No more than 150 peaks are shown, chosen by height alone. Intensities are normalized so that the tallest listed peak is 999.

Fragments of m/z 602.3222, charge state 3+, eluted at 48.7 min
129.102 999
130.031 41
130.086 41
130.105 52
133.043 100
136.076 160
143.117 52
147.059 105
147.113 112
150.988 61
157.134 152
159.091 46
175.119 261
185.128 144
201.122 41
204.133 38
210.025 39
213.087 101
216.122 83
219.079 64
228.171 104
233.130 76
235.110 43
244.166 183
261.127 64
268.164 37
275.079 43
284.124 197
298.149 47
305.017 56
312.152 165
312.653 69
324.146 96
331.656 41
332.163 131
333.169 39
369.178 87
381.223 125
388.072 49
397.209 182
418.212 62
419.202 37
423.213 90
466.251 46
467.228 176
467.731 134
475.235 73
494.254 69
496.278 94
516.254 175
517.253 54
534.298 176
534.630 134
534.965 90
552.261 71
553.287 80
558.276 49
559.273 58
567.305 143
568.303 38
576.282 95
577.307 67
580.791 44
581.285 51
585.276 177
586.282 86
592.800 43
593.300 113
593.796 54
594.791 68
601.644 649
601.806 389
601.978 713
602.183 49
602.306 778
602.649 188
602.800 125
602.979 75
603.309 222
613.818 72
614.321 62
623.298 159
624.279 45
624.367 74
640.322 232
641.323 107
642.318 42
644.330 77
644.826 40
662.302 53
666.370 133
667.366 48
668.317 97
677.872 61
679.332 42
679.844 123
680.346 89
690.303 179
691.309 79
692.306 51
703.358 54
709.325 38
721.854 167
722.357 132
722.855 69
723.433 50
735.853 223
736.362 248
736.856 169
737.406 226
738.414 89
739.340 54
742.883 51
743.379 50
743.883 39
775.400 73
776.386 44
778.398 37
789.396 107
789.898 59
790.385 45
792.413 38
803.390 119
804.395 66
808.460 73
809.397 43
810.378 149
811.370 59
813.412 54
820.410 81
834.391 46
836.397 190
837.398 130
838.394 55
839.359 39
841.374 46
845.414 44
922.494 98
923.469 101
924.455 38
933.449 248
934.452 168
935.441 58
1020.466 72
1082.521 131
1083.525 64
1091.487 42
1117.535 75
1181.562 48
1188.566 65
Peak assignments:
147.113  y1
244.166  y2
381.223  y3
567.305  y4
666.370  y5
737.406  y6
808.460  y7
922.494  y8
1082.521  y9
789.396  y14(2+)
228.171  b2
624.367  b6
723.433  b7
129.102  y1-18
130.086  y1-17
494.254  b5-17
133.043  imm C(cam)
159.091  imm W
130.105  y1-18 isotope
568.303  y4 isotope
738.414  y6 isotope
789.898  y14(2+) isotope
1083.525  y9 isotope
Top candidate: VKPDALVC[Carbamidomethyl]NAAVWHPK
Estimated confidence: 0.99
Elemental formula: C82H129N23O21S | Error: -0.4 ppm | Bonds covered: 11 of 15 | Protein match: protochlorophyllide reductase (POR, D8LBZ8) | Position in protein: 166-181 | Protein's organism: Ectocarpus siliculosus | Order not shown by the fragments: V1-K2, P3-L6

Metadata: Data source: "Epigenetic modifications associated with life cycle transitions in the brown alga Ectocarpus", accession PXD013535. The biological source of the sample is Ectocarpus siliculosus. Sample details: strain: Ec32; material: histones from isolated nuclei; extract: acid-extracted histones, SDS-PAGE gel band, protease digest. Digestion enzyme: trypsin. The mass spectrometer used was Q Exactive HF-X, with HCD as the fragmentation method.